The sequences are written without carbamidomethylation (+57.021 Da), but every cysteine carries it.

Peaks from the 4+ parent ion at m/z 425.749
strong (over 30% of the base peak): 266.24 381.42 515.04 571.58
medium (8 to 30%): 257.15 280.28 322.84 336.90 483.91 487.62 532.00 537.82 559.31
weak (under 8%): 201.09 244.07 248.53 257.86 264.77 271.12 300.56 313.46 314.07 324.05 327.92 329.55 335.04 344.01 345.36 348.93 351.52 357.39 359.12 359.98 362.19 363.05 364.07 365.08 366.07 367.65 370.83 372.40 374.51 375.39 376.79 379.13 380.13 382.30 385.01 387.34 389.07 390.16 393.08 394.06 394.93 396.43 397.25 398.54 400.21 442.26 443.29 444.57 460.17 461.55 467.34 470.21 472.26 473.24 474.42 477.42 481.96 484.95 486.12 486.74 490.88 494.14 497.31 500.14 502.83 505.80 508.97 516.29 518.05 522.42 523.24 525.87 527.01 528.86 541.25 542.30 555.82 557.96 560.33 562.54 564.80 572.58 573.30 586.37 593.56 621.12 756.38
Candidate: DSRTVLGSKGIAKPLSA [99%]
PTMs: none | Elemental formula: C73H130N22O24 | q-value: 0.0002 | Observed mass: 1698.967 Da
Fragment annotation: 280.28 = b5++, 336.90 = b6++, 381.42 = y12+++, 460.17 = b4, 515.04 = y11++ or y5, 537.82 = b16+++, 541.25 = b5-H2O, 559.31 = b5, 560.33 = b5 13C, 571.58 = y12++, 586.37 = y6

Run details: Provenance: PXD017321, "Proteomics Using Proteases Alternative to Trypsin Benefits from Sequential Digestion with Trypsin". Sample from Schizosaccharomyces pombe OY26. Recorded for this sample: strain: oy26; material: whole cell lysate; extract: in-gel digest with AspN. Cleaved with Asp-N. The mass spectrometer used was LTQ Orbitrap Elite, with CID as the fragmentation method. Fragment masses are of low resolution, good to about 0.5 m/z.